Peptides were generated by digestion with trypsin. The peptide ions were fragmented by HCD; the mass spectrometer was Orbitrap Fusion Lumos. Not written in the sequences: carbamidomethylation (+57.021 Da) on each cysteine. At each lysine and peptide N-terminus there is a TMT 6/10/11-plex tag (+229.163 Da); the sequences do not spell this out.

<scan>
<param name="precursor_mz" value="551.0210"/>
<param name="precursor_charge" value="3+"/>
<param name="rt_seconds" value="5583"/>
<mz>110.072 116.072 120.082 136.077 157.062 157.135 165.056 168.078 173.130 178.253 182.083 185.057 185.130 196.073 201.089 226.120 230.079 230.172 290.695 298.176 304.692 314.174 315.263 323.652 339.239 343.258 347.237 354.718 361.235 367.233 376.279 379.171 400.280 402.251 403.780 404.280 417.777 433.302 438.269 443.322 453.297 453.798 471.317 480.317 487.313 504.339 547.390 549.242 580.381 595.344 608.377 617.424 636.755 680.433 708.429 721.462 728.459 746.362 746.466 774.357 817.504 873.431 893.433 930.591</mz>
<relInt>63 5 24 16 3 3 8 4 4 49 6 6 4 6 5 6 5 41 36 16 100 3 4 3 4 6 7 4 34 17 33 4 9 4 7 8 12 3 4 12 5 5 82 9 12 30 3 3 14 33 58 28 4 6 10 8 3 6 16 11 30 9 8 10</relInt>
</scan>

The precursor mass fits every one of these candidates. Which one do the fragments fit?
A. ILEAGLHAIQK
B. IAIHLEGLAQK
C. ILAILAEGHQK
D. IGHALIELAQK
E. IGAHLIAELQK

Result: E, IGAHLIAELQK. Looking at matched b and y ions, we get 4 for A, 3 for B, 3 for C, 11 for D and 15 for E.

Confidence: 0.99
Identified fragments: 304.69 b4^2+, 471.32 b3, 110.07 immonium H, 608.38 b4, 230.17 tag ion, 361.24 b5^2+, 376.28 y1, 817.50 y5, 504.34 y2, 617.42 y3, 746.47 y4, 580.38 a4, 443.32 a3, 417.78 b6^2+, 487.31 y2-17, 930.59 y6, 400.28 b2, 721.46 b5, 343.26 b1, 453.80 b7^2+ isotope, 201.09 internal AE, 453.30 b7^2+, 185.13 internal IA, 315.26 a1, 157.14 internal IA-28, 728.46 y4-18, 314.17 internal IAE